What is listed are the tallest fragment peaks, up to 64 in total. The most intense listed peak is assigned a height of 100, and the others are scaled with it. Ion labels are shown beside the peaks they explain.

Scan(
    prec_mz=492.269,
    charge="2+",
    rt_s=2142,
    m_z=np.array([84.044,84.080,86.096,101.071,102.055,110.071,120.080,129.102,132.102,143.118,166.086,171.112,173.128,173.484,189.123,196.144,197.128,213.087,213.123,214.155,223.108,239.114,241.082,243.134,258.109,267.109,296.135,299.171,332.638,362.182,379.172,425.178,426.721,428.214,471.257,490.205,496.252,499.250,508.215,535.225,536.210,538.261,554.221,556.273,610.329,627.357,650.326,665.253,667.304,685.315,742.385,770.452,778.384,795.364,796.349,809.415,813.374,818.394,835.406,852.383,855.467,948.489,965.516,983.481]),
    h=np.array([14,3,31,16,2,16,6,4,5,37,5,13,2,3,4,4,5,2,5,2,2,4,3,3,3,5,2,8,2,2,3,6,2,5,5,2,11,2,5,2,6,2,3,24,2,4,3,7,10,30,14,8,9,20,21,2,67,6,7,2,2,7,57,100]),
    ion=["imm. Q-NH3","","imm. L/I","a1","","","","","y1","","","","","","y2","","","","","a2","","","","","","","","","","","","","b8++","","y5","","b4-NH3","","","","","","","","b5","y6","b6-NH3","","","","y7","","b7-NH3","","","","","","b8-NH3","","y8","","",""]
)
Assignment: QLDRPGQGI - 99%
PTMs: none
Molecular formula: C41H70N14O14
Source protein: Solute carrier family 38 member 10 (SLC38A10, Q9HBR0)
Position in protein: 479-487
Protein's organism: Homo sapiens
Observed mass: 982.523 Da
Probable second peptide in the scan: GLQEGTHEL (2+, m/z 492.24): b2 171.112, b3 299.171, b4 428.214, y4 499.250, y5 556.273, y6 685.315, y7 813.374, b8 852.383

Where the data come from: Organism: Homo sapiens. Sample details: run type: fraction series; strain: SK-N-MC expressing HLA-A*02:01; material: cells; health: Ewing sarcoma; treatment: untreated; extract: HLA class I peptides (bb7.2 immunoprecipitation); fraction: 3. No digest: the peptides were measured without adding a protease. Instrument for these spectra: Orbitrap Fusion.